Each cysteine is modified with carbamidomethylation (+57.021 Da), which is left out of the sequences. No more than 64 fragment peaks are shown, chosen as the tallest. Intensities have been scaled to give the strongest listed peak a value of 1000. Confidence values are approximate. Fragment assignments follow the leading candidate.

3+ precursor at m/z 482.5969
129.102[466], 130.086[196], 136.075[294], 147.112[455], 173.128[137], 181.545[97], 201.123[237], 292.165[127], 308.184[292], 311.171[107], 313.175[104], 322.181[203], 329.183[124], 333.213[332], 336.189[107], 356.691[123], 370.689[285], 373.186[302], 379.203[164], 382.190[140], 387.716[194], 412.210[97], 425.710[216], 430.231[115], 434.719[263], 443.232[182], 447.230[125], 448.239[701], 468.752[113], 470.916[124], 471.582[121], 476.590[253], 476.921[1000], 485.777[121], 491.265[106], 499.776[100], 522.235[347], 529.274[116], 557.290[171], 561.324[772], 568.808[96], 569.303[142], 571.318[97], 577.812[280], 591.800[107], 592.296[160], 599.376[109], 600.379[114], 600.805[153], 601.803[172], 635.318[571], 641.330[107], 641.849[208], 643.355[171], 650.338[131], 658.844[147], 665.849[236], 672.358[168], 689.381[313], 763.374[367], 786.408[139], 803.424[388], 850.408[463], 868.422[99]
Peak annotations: 147.112 = y1; 333.213 = y3; 448.239 = y4; 561.324 = y5; 689.381 = y6; 803.424 = y7; 577.812 = y10^2; 292.165 = b2; 643.355 = b5; 322.181 = b5^2; 379.203 = b6^2; 443.232 = b7^2; 499.776 = b8^2; 557.290 = b9^2; 600.805 = b10^2; 650.338 = b11^2; 129.102 = y1-18; 130.086 = y1-17; 430.231 = y4-18; 672.358 = y6-17; 336.189 = y6-18^2; 568.808 = y10-18^2; 569.303 = y10-17^2; 313.175 = b5-18^2; 370.689 = b6-17^2; 868.422 = b7-17; 434.719 = b7-17^2; 491.265 = b8-17^2; 591.800 = b10-18^2; 641.330 = b11-18^2; 476.590 = precursor-18^3; 476.921 = precursor-17^3; 311.171 = int(TLN-18); 329.183 = int(TLN); 136.075 = immonium Y
Interpretation: YKHTLNQIDSVK [firm, 99%]
Mods: none; Formula: C64H104N18O20; Neutral mass: 1444.769 Da; Residues whose order the peaks leave open: Y1-K2, H3-L5

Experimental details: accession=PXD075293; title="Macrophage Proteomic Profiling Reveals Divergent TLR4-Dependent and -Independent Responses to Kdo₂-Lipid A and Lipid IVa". The biological material was derived from Mus musculus. Sample details: strain: immortalized bone-marrow-derived macrophages (iBMDM); material: cells; genotype: wild type; treatment: Pam3CSK4 priming then transfected Kdo2-lipid A (double stimulation); time: 6 h priming then 24 h transfection. Cleaved with trypsin. Spectra from LTQ Orbitrap Elite, fragmentation method HCD.